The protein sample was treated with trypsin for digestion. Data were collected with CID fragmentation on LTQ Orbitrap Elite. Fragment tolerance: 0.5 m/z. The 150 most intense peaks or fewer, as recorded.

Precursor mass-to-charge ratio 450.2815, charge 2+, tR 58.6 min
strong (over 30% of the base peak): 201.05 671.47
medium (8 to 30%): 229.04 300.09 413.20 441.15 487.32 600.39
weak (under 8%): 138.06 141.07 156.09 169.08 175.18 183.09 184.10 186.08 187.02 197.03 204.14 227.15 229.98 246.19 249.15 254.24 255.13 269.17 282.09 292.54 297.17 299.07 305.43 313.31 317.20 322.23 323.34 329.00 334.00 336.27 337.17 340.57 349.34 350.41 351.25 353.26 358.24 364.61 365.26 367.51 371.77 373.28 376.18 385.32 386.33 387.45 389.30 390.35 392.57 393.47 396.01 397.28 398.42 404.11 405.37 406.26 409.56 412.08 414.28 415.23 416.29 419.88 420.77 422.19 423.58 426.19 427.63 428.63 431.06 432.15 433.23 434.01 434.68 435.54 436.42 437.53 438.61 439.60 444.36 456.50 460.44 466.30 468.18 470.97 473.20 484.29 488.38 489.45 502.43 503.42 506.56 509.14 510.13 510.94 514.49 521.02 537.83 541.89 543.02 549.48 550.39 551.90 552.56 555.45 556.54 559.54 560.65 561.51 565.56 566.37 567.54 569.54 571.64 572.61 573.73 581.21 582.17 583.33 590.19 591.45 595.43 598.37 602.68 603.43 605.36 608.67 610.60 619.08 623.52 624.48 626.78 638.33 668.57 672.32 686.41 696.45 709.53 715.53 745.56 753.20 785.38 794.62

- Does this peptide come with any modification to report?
  No, there is none to report.

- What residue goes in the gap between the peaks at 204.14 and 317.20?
  With a residue mass of 113.08, leucine or isoleucine (L/I) matches the gap of 113.06.

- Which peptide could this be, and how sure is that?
    DIALAVIGK 0.99

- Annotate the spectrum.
  * 204.14 = y2 +GK
* 317.20 = y3 +I
* 416.29 = y4 +V
* 487.32 = y5 +A
* 600.39 = y6 +L
* 671.47 = y7 +A
* 336.27 = y7^2+
* 229.04 = b2 +DI
* 300.09 = b3 +A
* 413.20 = b4 +L
* 484.29 = b5 +A
* 696.45 = b7 +VI
* 201.05 = a2
* 441.15 = p-H2O^2+
* 414.28 = b4 13C
* 488.38 = y5 13C
* 672.32 = y7 13C

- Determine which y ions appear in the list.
  y2, y3, y4, y5, y6 and y7.

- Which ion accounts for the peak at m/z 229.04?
  Peak at m/z 229.04, assigned b2: the first 2 residues (DI), charge 1+.

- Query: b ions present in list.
  b2, b3, b4, b5 and b7.

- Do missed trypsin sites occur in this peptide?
  There are none.